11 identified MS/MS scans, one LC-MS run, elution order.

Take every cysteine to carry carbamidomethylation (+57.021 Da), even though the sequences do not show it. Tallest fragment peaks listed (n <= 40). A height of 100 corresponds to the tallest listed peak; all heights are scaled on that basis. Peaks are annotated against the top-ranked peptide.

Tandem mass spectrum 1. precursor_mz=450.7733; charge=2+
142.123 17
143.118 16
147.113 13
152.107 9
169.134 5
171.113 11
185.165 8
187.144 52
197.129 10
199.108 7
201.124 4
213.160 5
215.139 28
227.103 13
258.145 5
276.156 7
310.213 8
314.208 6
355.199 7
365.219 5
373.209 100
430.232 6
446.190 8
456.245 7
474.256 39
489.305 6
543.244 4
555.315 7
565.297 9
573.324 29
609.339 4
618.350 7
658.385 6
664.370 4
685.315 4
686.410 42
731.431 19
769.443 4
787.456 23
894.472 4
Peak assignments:
- y1, 147.11
- int. TP-CO, 171.11
- int. IV-CO, 185.17
- a2, 187.14
- b2-H2O, 197.13
- int. TP, 199.11
- int. VT, 201.12
- int. IV, 213.16
- b2, 215.14
- int. PE, 227.10
- y2-H2O, 258.15
- y2, 276.16
- b3-H2O, 310.21
- int. TIV, 314.21
- y3-H2O, 355.20
- y3, 373.21
- y4-H2O, 456.25
- y4, 474.26
- y5-H2O, 555.32
- y5, 573.32
- y6, 686.41
- y7-H2O, 769.44
- y7, 787.46
Leading candidate: LTIVTPEK
Reliability: confident
Mods: none
Calculated mass: 899.5328 Da
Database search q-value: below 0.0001
Probable co-eluting peptide: SKDDPAAVAEFAK (3+, m/z 450.23): y3 365.22, b4 446.19, b5 543.24, y5 565.30, y6 664.37, b7 685.32

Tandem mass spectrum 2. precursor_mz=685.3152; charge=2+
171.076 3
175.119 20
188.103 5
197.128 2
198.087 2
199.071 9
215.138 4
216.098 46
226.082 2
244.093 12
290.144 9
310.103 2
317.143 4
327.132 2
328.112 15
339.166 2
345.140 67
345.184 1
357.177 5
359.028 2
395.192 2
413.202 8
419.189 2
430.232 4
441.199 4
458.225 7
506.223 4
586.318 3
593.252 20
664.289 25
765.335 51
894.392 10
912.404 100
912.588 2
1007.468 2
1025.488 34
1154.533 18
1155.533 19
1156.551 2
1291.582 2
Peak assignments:
- y1, 175.12
- a2, 188.10
- b2-H2O, 198.09
- b2-NH3, 199.07
- b2, 216.10
- int. NE-H2O, 226.08
- int. NE, 244.09
- y2, 290.14
- a3, 317.14
- b3-H2O, 327.13
- b3-NH3, 328.11
- int. NEI-H2O, 339.17
- b3, 345.14
- int. NEI, 357.18
- y3, 419.19
- a4, 430.23
- b4-NH3, 441.20
- b4, 458.23
- y4, 506.22
- y5, 593.25
- y6, 664.29
- y7, 765.34
- y8-H2O, 894.39
- y8, 912.40
- y9, 1025.49
- y10, 1154.53
- y10 iso1, 1155.53
Leading candidate: TNEIFTASSEDR
Reliability: confident
Mods: none
Calculated mass: 1368.6157 Da
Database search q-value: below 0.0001

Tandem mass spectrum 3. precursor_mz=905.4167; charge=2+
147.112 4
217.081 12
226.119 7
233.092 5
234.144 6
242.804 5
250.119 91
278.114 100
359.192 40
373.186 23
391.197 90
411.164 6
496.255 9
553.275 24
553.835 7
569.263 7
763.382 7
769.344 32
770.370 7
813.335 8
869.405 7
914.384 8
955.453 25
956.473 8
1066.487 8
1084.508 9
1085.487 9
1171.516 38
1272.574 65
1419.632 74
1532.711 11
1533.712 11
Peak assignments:
- y1, 147.11
- int. SE, 217.08
- a2, 250.12
- b2, 278.11
- y3, 359.19
- b3-H2O, 373.19
- b3, 391.20
- int. SEGH, 411.16
- y4, 496.26
- y5, 553.28
- y7, 769.34
- y9, 955.45
- y10-H2O, 1066.49
- y10, 1084.51
- y11, 1171.52
- y12, 1272.57
- y13, 1419.63
- y14, 1532.71
- y14 iso1, 1533.71
Leading candidate: NYLFTSESVSEGHPDK
Reliability: confident
Mods: none
Calculated mass: 1808.8217 Da
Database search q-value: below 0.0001

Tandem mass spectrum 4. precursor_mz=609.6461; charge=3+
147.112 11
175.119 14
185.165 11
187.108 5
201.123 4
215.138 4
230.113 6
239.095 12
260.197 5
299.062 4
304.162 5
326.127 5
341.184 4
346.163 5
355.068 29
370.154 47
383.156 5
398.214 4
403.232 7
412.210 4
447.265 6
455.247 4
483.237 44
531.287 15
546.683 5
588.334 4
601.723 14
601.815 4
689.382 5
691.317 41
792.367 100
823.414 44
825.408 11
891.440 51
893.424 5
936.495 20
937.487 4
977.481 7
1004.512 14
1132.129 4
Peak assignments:
- y1, 175.12
- int. VT, 201.12
- y2, 304.16
- int. PSGV, 341.18
- y5(2+), 346.16
- b3, 370.15
- y3, 403.23
- b8(2+), 412.21
- b4, 483.24
- y4, 531.29
- y5, 691.32
- y6, 792.37
- b8, 823.41
- y7, 891.44
- b9, 936.50
- y8, 1004.51
Leading candidate: MTHIPSGVIVTCQVER
Reliability: confident
Mods: only the fixed ones
Calculated mass: 1825.9179 Da
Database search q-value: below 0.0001

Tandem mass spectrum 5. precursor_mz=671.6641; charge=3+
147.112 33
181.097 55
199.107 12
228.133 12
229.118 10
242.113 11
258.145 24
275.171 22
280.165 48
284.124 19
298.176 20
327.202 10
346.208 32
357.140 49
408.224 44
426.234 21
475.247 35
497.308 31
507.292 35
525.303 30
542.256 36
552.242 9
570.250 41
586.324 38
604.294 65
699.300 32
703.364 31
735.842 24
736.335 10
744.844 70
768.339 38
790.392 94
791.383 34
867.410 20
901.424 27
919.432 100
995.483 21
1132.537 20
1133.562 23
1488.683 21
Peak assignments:
- y1, 147.11
- int. PT-H2O, 181.10
- int. PT, 199.11
- b3, 228.13
- int. VE, 229.12
- int. PGS, 242.11
- y2-NH3, 258.15
- y2, 275.17
- int. VPT-H2O, 280.17
- int. VPT, 298.18
- y3, 346.21
- int. PGSD, 357.14
- b5-H2O, 408.22
- b5, 426.23
- y4, 475.25
- a6, 497.31
- b6-H2O, 507.29
- b6, 525.30
- y5, 604.29
- y6, 703.36
- y15-H2O(2+), 735.84
- y15-NH3(2+), 736.34
- y15(2+), 744.84
- y7, 790.39
- y8-H2O, 901.42
- y8, 919.43
- b12, 995.48
- y11, 1132.54
- y15, 1488.68
Leading candidate: AGVPTVPGSDGGVESVEEAQK
Reliability: confident
Mods: none
Calculated mass: 2011.9698 Da
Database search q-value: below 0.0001

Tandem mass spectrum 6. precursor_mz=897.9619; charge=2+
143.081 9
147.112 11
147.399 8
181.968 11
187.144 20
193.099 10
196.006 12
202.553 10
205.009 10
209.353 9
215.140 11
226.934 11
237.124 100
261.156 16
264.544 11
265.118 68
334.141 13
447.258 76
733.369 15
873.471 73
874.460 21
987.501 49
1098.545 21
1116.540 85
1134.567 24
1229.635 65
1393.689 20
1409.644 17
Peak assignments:
- y1, 147.11
- a2, 187.14
- b2, 215.14
- int. TY-CO, 237.12
- y2, 261.16
- int. TY, 265.12
- y4, 447.26
- y8, 873.47
- y9, 987.50
- y10-H2O, 1098.55
- y10, 1116.54
- y11, 1229.64
Leading candidate: LTSTYLENPETVSVNK
Reliability: confident
Mods: none
Calculated mass: 1793.9047 Da
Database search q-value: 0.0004

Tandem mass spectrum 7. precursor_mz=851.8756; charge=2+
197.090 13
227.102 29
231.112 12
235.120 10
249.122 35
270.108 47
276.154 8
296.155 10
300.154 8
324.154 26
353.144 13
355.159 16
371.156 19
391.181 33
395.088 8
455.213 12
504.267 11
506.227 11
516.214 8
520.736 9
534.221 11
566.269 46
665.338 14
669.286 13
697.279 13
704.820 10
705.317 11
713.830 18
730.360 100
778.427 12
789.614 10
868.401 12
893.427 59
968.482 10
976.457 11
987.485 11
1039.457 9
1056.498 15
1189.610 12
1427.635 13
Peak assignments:
- int. PE, 227.10
- a2, 249.12
- int. PGD, 270.11
- y2, 276.15
- int. PGDT, 371.16
- y3, 391.18
- int. PEID, 455.21
- y4, 504.27
- int. PGDTY, 534.22
- int. PGDTYY, 697.28
- y12-H2O(2+), 704.82
- y12-NH3(2+), 705.32
- y12(2+), 713.83
- y6, 730.36
- y7, 893.43
- y8-NH3, 1039.46
- y8, 1056.50
Leading candidate: EFPGDTYYPEIDEK
Reliability: confident
Mods: none
Calculated mass: 1701.7410 Da
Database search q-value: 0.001

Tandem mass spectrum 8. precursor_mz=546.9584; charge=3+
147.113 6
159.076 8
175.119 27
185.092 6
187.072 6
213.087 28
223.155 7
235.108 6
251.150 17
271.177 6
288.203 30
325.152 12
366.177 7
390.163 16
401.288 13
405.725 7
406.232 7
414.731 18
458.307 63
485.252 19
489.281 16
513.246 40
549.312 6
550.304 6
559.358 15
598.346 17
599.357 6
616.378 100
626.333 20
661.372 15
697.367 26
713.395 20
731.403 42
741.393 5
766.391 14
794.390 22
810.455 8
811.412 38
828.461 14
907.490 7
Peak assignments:
- int. GT, 159.08
- y1, 175.12
- int. PD-CO, 185.09
- int. PD, 213.09
- int. LH-CO, 223.16
- a2, 235.11
- int. LH, 251.15
- y2-NH3, 271.18
- y2, 288.20
- int. DLH, 366.18
- y3, 401.29
- y8-H2O(2+), 405.73
- y8(2+), 414.73
- y4, 458.31
- a4, 485.25
- b4, 513.25
- y5, 559.36
- y6-NH3, 599.36
- y6, 616.38
- b5, 626.33
- b6, 697.37
- y7-H2O, 713.40
- y7, 731.40
- b7-NH3, 794.39
- y8-H2O, 810.46
- b7, 811.41
- y8, 828.46
Leading candidate: FDLHIANPDGTGLLR
Reliability: confident
Mods: none
Calculated mass: 1637.8526 Da
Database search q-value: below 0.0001

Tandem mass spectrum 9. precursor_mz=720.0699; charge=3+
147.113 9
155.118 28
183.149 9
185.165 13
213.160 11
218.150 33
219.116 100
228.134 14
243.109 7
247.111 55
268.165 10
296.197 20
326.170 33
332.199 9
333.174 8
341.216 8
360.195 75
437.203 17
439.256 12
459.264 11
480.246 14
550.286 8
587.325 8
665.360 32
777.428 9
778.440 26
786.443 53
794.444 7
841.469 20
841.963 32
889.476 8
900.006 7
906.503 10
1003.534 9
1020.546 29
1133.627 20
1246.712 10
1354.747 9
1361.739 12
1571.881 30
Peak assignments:
- y1, 147.11
- int. VI-CO, 185.17
- int. VI, 213.16
- y2, 218.15
- a2, 219.12
- int. VQ, 228.13
- int. NQ, 243.11
- b2, 247.11
- b3-CH4SO, 296.20
- int. PLD, 326.17
- a3, 332.20
- y3, 333.17
- int. IVQ, 341.22
- b3, 360.20
- int. PLDL, 439.26
- b4, 459.26
- y4, 480.25
- b5, 587.33
- y6, 665.36
- y7, 778.44
- y14(2+), 786.44
- y15-H2O(2+), 841.47
- y15-NH3(2+), 841.96
- y8-NH3, 889.48
- y16(2+), 900.01
- y8, 906.50
- y9, 1020.55
- y10, 1133.63
- y11, 1246.71
- y12, 1361.74
- y14, 1571.88
Leading candidate: M[+15.9949]VIVQPLDLLNQIGKFDAK
Reliability: confident
Mods: oxidation on M1
Calculated mass: 2157.1868 Da
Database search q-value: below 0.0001

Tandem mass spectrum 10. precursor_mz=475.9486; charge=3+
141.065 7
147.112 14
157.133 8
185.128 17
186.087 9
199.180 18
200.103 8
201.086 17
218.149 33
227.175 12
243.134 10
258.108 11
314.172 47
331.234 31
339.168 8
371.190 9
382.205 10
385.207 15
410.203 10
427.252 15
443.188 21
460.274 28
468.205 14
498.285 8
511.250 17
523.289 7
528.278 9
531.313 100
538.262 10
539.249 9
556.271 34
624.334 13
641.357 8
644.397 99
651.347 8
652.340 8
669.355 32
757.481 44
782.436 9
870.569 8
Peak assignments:
- y1, 147.11
- int. LA-CO, 157.13
- int. LA, 185.13
- b3, 186.09
- int. LL-CO, 199.18
- int. AQ, 200.10
- int. AE, 201.09
- y2, 218.15
- int. LL, 227.18
- int. EL, 243.13
- int. QE, 258.11
- int. LAE, 314.17
- y3, 331.23
- int. QEL, 371.19
- int. AELA, 385.21
- int. LLAE, 427.25
- b5, 443.19
- y4, 460.27
- a6, 528.28
- y5, 531.31
- b6-H2O, 538.26
- b6-NH3, 539.25
- b6, 556.27
- a7, 641.36
- y6, 644.40
- b7-H2O, 651.35
- b7, 669.36
- y7, 757.48
- b8, 782.44
- y8, 870.57
Leading candidate: GGAQELLLLAELAK
Reliability: confident
Mods: none
Calculated mass: 1424.8239 Da
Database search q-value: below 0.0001

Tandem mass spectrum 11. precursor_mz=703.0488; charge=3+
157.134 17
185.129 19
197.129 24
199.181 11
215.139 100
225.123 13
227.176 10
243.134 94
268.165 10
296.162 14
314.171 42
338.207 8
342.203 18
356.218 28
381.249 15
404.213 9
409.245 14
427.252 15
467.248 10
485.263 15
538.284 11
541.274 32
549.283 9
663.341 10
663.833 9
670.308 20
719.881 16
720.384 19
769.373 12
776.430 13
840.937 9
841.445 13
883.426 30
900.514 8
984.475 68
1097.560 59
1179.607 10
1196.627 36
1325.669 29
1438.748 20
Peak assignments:
- int. LA-CO, 157.13
- int. LA, 185.13
- int. IL-CO, 199.18
- a2, 215.14
- b2-H2O, 225.12
- int. IL, 227.18
- b2, 243.13
- b3-H2O, 296.16
- b3, 314.17
- int. LEI-H2O, 338.21
- int. LEV, 342.20
- int. LEI, 356.22
- y3, 404.21
- b4-H2O, 409.25
- b4, 427.25
- int. EILE, 485.26
- b5-H2O, 538.28
- y4, 541.27
- y9(2+), 549.28
- y11(2+), 663.34
- y5, 670.31
- y12(2+), 719.88
- y12(2+) iso1, 720.38
- y13(2+), 776.43
- y14(2+), 840.94
- y14(2+) iso1, 841.45
- y7, 883.43
- y8, 984.48
- y9, 1097.56
- y10-NH3, 1179.61
- y10, 1196.63
- y11, 1325.67
- y12, 1438.75
Leading candidate: ELALEILEVLTNVEHQEK
Reliability: confident
Mods: none
Calculated mass: 2106.1208 Da
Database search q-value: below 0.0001

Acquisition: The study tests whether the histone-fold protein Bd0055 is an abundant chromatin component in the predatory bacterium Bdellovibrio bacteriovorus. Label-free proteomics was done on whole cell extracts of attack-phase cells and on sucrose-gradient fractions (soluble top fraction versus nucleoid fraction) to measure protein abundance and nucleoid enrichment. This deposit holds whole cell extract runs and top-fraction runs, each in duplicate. Sample conditions: organism: Bdellovibrio bacteriovorus; material: cells; extract: whole cell extract; method: Q Exactive, HCD, 120 min gradient. The digesting enzyme was trypsin. MS/MS fragmentation: HCD.